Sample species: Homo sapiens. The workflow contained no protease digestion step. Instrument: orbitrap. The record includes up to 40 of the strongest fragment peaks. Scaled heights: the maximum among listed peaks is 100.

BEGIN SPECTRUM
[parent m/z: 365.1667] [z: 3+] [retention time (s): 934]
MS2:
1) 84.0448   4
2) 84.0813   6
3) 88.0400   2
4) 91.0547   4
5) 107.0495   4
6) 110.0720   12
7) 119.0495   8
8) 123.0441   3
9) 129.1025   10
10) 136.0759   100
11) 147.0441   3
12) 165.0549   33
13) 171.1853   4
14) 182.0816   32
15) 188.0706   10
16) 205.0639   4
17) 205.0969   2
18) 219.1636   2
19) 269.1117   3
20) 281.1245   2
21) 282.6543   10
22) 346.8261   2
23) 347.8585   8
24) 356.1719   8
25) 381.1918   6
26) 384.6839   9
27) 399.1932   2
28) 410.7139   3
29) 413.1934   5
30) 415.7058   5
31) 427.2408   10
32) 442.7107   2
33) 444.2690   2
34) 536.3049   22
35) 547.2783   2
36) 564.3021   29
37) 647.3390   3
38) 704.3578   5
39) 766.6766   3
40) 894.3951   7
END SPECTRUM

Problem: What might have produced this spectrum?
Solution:
1. RVNGHM[Oxidation]GGSY (very strong)

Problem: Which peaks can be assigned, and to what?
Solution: {"imm. H": 110.07, "imm. Y": 136.08, "y1": 182.08, "internal M[Oxidation]G": 205.06, "y2": 269.11, "b5(2+)": 282.65, "b6(2+)": 356.17, "b7(2+)": 384.68, "b8(2+)": 413.19, "b4": 427.24, "a5": 536.30, "b5-NH3": 547.28, "b5": 564.30, "b6-CH4SO": 647.34, "b7-CH4SO": 704.36, "b9-H2O": 894.40}

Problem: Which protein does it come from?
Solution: Ceramide synthase 5 (CERS5, Q8N5B7), residues 379 to 388.

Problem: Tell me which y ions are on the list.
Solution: y1 and y2.

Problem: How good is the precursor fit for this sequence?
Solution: The m/z should be 365.1663 in theory, so the error is +1.1 ppm.

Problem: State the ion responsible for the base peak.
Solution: At m/z 136.0759 the ion is imm. Y, which denotes the immonium ion of tyrosine.